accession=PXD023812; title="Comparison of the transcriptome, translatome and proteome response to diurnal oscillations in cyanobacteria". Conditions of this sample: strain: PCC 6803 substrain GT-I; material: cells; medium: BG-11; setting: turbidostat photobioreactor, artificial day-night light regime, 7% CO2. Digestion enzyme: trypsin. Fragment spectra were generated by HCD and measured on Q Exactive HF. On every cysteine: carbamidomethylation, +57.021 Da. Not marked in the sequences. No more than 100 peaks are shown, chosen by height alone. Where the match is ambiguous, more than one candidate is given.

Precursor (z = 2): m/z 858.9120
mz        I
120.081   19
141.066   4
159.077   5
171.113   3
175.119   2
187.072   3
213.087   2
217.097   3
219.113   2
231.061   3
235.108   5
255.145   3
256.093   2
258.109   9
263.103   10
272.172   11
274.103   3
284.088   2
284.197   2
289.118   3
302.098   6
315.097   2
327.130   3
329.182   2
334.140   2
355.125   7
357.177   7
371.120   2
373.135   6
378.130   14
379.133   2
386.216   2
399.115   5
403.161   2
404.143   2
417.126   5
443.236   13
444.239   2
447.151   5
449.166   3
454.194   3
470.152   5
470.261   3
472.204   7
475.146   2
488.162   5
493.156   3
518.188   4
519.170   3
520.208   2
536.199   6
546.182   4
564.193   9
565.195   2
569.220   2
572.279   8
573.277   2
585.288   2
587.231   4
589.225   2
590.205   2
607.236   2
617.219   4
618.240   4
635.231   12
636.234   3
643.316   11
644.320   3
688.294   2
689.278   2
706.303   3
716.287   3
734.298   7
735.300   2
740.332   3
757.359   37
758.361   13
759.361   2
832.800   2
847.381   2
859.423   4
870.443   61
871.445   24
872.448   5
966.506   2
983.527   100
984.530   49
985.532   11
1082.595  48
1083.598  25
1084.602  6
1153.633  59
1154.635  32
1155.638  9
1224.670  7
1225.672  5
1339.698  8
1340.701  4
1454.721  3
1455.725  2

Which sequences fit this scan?
1. FDDN[Deamidated]AAVIINAEGNPR	almost certain, 99%

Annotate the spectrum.
175.12 y1
272.17 y2
386.22 y3
443.24 y4
572.28 y5
643.32 y6
757.36 y7
870.44 y8
983.53 y9
1082.60 y10
1153.63 y11
1224.67 y12
1339.70 y13
1454.72 y14
263.10 b2
378.13 b3
493.16 b4
564.19 b5
635.23 b6
734.30 b7
847.38 b8
255.15 y2-17
740.33 y7-17
966.51 y9-17
475.15 b4-18
546.18 b5-18
617.22 b6-18
716.29 b7-18
235.11 a2
536.20 a5
607.24 a6
706.30 a7
159.08 int. N[Deamidated]A-28
171.11 int. AV
187.07 int. N[Deamidated]A
231.06 int. DD
258.11 int. N[Deamidated]AA
284.20 int. AVI
302.10 int. DN[Deamidated]A
357.18 int. N[Deamidated]AAV
373.14 int. DN[Deamidated]AA
417.13 int. DDN[Deamidated]A
120.08 immonium F
379.13 b3 isotope
444.24 y4 isotope
565.20 b5 isotope
573.28 y5 isotope
636.23 b6 isotope
644.32 y6 isotope
735.30 b7 isotope
758.36 y7 isotope
759.36 y7 2nd isotope
871.45 y8 isotope
872.45 y8 2nd isotope
984.53 y9 isotope
985.53 y9 2nd isotope
1083.60 y10 isotope
1084.60 y10 2nd isotope
1154.64 y11 isotope
1155.64 y11 2nd isotope
1225.67 y12 isotope
1340.70 y13 isotope
1455.73 y14 isotope

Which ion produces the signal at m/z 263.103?
At m/z 263.103: b2, corresponding to the first 2 residues (FD), charge 1+.

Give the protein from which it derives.
Large ribosomal subunit protein uL14 (rplN, P73310), residues 79 to 94.

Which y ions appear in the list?
y1, y2, y3, y4, y5, y6, y7, y8, y9, y10, y11, y12, y13 and y14.

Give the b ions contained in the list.
b2, b3, b4, b5, b6, b7 and b8.